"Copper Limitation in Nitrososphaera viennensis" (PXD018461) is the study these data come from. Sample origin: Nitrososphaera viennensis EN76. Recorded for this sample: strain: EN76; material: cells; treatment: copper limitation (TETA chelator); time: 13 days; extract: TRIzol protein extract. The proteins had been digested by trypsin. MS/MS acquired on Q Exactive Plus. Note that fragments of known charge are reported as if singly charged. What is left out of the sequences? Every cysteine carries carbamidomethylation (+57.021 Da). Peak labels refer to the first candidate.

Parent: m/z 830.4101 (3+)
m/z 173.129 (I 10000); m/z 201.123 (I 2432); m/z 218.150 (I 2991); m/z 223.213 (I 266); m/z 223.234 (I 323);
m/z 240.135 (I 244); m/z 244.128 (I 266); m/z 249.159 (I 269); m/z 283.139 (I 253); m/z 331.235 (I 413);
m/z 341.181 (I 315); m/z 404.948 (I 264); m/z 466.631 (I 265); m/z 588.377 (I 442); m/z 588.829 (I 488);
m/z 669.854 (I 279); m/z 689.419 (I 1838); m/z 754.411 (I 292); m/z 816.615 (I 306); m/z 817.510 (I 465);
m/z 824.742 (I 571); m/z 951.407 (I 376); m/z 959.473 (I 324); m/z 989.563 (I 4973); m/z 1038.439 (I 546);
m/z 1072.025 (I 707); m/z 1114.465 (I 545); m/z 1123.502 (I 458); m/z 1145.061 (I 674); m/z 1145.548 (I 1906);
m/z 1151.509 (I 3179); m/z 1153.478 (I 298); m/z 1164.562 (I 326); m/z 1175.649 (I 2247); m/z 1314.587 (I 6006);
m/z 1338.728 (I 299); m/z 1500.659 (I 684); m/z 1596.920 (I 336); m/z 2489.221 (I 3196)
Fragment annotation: 218.150 [y2]; 331.235 [y3]; 588.377 [y6]; 689.419 [y7]; 817.510 [y8]; 989.563 [y10]; 1175.649 [y11]; 1338.728 [y12]; 669.854 [y12 2+]; 1145.061 [y20 2+]; 201.123 [b2]; 951.407 [b8]; 1038.439 [b9]; 1151.509 [b10]; 1314.587 [b11]; 1500.659 [b12]; 173.129 [a2]; 824.742 [precursor-NH3 3+]; 2489.221 [precursor]; 244.128 [internal DK]
Assignment: SIFCDDRGSIYWGDKTGSLLAK - 99%
Modifications: only the fixed ones; Calculated mass: 2488.2057 Da; Matched intensity: 84%; Backbone bonds with an ion: 11 of 21; Observed mass: 2488.208 Da; Residues the ladder does not order: S1-I2, F3-G8, G13-D14, G17-L19, A21-K22